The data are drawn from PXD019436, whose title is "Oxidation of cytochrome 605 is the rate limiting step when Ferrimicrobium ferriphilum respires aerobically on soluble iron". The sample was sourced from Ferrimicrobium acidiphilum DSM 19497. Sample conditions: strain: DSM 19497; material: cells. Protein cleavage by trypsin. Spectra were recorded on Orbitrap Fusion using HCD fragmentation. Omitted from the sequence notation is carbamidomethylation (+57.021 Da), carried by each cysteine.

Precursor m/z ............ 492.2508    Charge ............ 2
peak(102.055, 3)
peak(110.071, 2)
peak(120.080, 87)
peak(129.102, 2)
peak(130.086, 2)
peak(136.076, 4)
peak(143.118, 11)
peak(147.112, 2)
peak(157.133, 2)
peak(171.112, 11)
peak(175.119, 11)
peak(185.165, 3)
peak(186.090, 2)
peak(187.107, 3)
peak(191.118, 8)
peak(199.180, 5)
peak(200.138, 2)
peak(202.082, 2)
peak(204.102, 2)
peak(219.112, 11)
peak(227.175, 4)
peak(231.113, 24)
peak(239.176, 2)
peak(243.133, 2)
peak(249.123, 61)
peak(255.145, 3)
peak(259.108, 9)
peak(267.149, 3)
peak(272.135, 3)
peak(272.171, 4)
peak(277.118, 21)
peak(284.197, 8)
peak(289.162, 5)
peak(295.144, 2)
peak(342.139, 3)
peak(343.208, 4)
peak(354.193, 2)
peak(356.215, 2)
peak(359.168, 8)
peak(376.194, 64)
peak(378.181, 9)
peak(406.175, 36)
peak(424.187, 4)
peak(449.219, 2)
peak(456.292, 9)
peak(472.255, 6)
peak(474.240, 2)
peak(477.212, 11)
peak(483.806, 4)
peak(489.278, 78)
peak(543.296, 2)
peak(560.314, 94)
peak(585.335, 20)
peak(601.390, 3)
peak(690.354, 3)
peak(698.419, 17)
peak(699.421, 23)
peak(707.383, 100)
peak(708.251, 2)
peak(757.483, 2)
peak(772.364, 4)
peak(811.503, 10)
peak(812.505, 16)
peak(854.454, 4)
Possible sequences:
- EFFALSNR [very high]
PTMs: none
Elemental formula: C45H66N12O13
Precursor mass error: -0.2 ppm
Matched intensity: 73%
Bond coverage: 7 of 7
Species: Ferrimicrobium acidiphilum
Observed mass: 982.487 Da
Order taken from the database: none
Matched peaks: y1 at 175.119; y2 at 289.162; y3 at 376.194; y4 at 489.278; y5 at 560.314; y6 at 707.383; y6^2 at 354.193; y7 at 854.454; b2 at 277.118; b3 at 424.187; y2-NH3 at 272.135; y3-NH3 at 359.168; y4-NH3 at 472.255; y6-NH3 at 690.354; b2-H2O at 259.108; b3-H2O at 406.175; b4-H2O at 477.212; a1 at 102.055; a2 at 249.123; internal-FA-CO at 191.118; internal-SN at 202.082; internal-FA at 219.112; internal-FF-CO at 267.149; internal-FF at 295.144; Imm-F at 120.080